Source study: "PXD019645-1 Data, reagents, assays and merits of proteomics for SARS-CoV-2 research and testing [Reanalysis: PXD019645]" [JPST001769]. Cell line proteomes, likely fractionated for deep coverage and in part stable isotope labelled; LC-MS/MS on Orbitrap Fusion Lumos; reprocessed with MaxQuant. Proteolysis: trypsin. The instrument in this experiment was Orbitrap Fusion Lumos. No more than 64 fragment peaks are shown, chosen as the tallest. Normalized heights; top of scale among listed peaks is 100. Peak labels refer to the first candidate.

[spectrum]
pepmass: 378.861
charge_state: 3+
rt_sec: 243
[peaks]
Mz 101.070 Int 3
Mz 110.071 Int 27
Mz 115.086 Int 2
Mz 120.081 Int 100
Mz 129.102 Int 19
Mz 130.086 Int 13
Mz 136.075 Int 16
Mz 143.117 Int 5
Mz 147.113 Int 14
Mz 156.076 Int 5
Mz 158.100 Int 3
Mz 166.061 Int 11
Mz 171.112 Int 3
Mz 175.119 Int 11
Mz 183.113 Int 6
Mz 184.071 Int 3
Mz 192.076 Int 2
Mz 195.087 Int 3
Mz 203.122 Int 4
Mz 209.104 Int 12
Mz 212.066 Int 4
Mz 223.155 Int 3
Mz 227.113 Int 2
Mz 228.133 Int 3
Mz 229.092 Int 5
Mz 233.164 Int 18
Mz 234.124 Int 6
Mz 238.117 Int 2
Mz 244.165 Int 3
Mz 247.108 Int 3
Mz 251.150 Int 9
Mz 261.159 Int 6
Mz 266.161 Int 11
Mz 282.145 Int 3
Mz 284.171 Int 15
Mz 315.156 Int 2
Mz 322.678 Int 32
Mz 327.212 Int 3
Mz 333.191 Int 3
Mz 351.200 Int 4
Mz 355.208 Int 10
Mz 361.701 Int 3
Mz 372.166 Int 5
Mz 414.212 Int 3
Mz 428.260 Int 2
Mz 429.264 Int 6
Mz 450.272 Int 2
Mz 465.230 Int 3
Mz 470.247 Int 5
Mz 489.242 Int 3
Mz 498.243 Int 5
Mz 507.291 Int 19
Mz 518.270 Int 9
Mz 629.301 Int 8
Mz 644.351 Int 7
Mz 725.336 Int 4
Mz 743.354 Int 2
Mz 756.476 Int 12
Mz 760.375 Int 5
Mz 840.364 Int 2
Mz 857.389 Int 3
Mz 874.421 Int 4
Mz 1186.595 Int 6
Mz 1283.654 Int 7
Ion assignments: 120.081 [immonium F], 110.071 [immonium H], 129.102 [y1-18], 233.164 [a2], 136.075 [immonium Y], 284.171 [y2], 147.113 [y1], 130.086 [y1-17], 209.104 [int(AH)], 266.161 [y2-18], 355.208 [y3], 518.270 [y4], 629.301 [y5-17], 261.159 [b2], 760.375 [y6], 372.166 [int(YAH)], 229.092 [int(NN)], 874.421 [y7], 228.133 [int(LN)], 489.242 [b4], 857.389 [y7-17], 101.070 [immonium Q], 315.156 [y5-17^2], 743.354 [y6-17]
Best hit: FLNNQYAHK
Probability: 0.99
Not ruled out: n/a
Formula: C52H75N15O14
Monoisotopic mass: 1133.5618 Da
Matched intensity: 59%
Residues whose order the peaks leave open: F1-L2